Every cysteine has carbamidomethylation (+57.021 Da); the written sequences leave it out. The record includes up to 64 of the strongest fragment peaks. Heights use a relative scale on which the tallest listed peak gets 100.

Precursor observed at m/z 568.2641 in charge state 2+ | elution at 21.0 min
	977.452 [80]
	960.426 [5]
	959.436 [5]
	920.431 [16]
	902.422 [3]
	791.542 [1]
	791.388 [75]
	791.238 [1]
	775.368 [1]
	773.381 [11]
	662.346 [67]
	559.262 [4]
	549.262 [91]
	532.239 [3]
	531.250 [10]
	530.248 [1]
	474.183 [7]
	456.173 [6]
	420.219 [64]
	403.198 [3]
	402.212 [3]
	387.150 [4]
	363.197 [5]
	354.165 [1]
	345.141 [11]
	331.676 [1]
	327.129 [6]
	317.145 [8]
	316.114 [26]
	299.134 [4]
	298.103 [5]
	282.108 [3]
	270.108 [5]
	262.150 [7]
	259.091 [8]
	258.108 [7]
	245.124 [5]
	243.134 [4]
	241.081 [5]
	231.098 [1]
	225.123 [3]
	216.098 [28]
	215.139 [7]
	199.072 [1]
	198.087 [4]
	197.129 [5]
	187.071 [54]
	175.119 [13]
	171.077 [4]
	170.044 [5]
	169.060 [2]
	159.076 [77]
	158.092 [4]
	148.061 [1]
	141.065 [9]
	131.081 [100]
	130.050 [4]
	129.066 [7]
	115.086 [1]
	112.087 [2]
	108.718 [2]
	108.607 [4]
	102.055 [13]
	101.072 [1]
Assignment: SAGEEIEGTSR (confidence 0.99)
Modifications: none; Monoisotopic mass: 1134.5153 Da; Error: -1.5 ppm; Bond coverage: 9 of 10; Protein's organism: Chlorella vulgaris; Measured neutral mass: 1134.514 Da; Residues whose order the peaks leave open: S1-A2
Assigned peaks:
* 131.081 = a2
* 549.262 = y5
* 977.452 = y9
* 159.076 = b2
* 791.388 = y7
* 662.346 = y6
* 420.219 = y4
* 187.071 = internal GE
* 216.098 = b3
* 316.114 = internal GEE
* 920.431 = y8
* 102.055 = imm. E
* 175.119 = y1
* 345.141 = b4
* 773.381 = y7-H2O
* 531.250 = y5-H2O
* 141.065 = b2-H2O
* 317.145 = a4
* 259.091 = internal EE
* 262.150 = y2
* 215.139 = internal EI-CO
* 258.108 = internal AGE
* 129.066 = internal AG
* 474.183 = b5
* 327.129 = b4-H2O
* 456.173 = b5-H2O
* 245.124 = y2-NH3
* 959.436 = y9-H2O
* 960.426 = y9-NH3
* 363.197 = y3
* 298.103 = internal GEE-H2O
* 241.081 = internal EE-H2O
* 158.092 = y1-NH3
* 243.134 = internal EI
* 559.262 = parent-H2O^2+
* 387.150 = internal AGEE
* 198.087 = b3-H2O
* 403.198 = y4-NH3
* 402.212 = y4-H2O
* 532.239 = y5-NH3
* 902.422 = y8-H2O
* 225.123 = internal EI-H2O
* 169.060 = internal GE-H2O
* 112.087 = imm. R-NH3
* 231.098 = internal EE-CO
* 331.676 = y6^2+
* 101.072 = internal AG-CO

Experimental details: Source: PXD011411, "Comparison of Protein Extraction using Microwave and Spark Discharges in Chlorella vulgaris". The specimen is from Chlorella vulgaris. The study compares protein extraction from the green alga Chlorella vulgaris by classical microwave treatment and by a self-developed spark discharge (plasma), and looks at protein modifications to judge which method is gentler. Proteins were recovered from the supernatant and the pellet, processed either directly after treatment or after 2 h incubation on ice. Sample details: material: whole cells; treatment: spark discharge; extract: pellet; time: directly processed. Peptides were produced with trypsin as the protease. Instrument used: Q Exactive. Fragmentation used: HCD.